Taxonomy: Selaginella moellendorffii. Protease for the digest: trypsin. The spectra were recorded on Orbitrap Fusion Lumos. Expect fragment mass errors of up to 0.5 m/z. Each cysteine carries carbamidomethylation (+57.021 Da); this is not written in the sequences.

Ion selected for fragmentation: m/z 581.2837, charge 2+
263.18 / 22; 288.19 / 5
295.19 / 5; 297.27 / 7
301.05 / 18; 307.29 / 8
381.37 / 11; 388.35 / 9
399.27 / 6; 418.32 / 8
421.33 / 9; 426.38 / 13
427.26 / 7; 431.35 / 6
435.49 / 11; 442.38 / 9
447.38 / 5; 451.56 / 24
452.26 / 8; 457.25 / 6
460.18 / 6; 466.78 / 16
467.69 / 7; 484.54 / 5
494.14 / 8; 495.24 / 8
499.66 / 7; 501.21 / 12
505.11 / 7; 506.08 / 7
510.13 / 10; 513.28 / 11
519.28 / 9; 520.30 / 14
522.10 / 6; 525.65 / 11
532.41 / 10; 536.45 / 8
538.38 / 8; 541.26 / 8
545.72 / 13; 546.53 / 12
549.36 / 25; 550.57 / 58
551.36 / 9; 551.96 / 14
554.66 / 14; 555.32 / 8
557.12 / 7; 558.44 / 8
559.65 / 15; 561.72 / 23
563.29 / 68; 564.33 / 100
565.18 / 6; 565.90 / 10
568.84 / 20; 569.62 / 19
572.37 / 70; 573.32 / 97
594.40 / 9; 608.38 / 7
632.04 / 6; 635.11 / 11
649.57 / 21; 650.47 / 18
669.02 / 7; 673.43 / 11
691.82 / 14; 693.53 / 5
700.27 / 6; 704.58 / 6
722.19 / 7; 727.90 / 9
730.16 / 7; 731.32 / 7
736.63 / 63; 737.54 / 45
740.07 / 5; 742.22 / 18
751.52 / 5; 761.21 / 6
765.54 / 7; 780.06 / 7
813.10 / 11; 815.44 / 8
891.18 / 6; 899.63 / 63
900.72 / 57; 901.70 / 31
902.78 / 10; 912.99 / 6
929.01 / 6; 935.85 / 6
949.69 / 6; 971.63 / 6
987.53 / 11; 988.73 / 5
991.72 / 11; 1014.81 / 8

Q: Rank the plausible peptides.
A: FDYSVDFLR, 0.99

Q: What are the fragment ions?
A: b2 263.18 | b3 426.38 | y3 435.49 | b4 513.28 | y4-18 532.41 | y4 550.57 | prec-18^2 572.37 | b5-18 594.40 | y5 649.57 | y6 736.63 | y7 899.63 | b8 987.53 | b8 iso1 988.73

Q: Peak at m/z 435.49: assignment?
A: You are looking at y3 at m/z 435.49, which corresponds to the last 3 residues (FLR), charge 1+.